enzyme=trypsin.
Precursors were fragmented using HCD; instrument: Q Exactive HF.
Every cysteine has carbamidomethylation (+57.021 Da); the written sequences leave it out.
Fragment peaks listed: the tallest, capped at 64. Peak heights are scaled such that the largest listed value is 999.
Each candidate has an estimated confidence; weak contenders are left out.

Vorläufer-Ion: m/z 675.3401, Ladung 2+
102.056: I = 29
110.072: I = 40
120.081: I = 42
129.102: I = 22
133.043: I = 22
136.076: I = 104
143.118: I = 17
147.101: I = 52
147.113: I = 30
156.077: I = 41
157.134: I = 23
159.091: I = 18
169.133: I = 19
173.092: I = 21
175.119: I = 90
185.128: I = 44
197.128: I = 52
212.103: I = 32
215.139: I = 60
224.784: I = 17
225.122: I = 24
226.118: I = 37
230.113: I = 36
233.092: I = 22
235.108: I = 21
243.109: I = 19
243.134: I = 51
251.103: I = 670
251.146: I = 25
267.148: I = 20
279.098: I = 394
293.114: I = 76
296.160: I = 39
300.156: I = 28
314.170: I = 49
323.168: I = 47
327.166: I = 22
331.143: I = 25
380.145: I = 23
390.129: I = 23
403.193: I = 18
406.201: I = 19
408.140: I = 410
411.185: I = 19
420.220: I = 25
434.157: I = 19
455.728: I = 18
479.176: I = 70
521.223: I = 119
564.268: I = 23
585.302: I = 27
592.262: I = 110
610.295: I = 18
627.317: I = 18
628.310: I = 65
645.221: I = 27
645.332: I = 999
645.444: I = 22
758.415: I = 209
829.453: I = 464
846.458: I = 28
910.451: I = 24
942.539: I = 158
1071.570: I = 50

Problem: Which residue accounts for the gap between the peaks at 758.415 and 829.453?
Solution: gap=71.038; residue=alanine (A); residue mass=71.037

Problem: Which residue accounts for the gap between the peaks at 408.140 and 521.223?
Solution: The step is 113.083; leucine or isoleucine (L/I) has residue mass 113.084 and matches it.

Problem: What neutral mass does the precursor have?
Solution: It comes to 1348.666 Da, via (m/z − 1.00728) × 2.

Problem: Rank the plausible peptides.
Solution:
1. DYEIAIPQTGSR, probability 99%

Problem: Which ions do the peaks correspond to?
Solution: 175.119 y1 | 420.220 y4 | 645.332 y6 | 323.168 y6^2 | 758.415 y7 | 829.453 y8 | 942.539 y9 | 1071.570 y10 | 279.098 b2 | 408.140 b3 | 521.223 b4 | 592.262 b5 | 403.193 y4-17 | 627.317 y6-18 | 628.310 y6-17 | 390.129 b3-18 | 251.103 a2 | 380.145 a3 | 564.268 a5 | 157.134 internal-IA-28 | 185.128 internal-IA | 212.103 internal-QT-18 | 215.139 internal-EI-28 | 225.122 internal-EI-18 | 226.118 internal-PQ | 230.113 internal-QT | 243.134 internal-EI | 293.114 internal-YE | 296.160 internal-EIA-18 | 314.170 internal-EIA | 327.166 internal-PQT | 406.201 internal-YEI | 102.056 imm E | 136.076 imm Y